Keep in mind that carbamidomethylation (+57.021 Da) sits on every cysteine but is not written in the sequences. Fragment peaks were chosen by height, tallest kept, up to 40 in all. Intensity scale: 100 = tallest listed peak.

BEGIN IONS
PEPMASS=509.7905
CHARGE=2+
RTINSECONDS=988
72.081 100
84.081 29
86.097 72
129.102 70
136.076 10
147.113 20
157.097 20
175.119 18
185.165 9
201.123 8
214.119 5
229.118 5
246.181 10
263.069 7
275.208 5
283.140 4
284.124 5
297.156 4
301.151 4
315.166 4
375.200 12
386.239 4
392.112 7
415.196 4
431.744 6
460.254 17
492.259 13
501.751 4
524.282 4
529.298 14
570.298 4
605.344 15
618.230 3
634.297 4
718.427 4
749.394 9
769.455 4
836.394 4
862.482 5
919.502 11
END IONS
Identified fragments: {"y1+": 147.113, "y2+": 275.208, "y4+": 492.259, "y5+": 605.344, "y6+": 718.427, "y8+": 862.482, "y8++": 431.744, "y9+": 919.502, "y9++": 460.254, "b2+": 157.097, "b3+": 214.119, "b4+": 301.151, "b4-H2O+": 283.140, "a2+": 129.102, "int. SI": 201.123, "int. GGSI": 315.166, "immonium V": 72.081, "immonium K-NH3": 84.081, "immonium L/I": 86.097}
Proposed peptide: VGGSILGCKK
Certainty: confident
PTMs: only the fixed ones
Calculated mass: 1017.5641 Da
Mass error: +2.3 ppm
Explained intensity: 74%
Bonds covered: 8 of 9
Protein's organism: Capra hircus
Precursor neutral mass: 1017.566 Da
Order not fixed by the main ion series: G7-C8

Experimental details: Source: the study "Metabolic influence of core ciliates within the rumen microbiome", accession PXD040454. The sample was taken from Capra hircus. Rumen fluid bead-beaten in SDS/DTT lysis buffer, short SDS-PAGE clean-up, in-gel trypsin digestion, C18 ZipTip; nano-LC-MS/MS on Q Exactive HF, label-free quantification (FragPipe/MSFragger, IonQuant). The sample: material: rumen fluid. Protease for the digest: trypsin. Spectrometer: Q Exactive HF.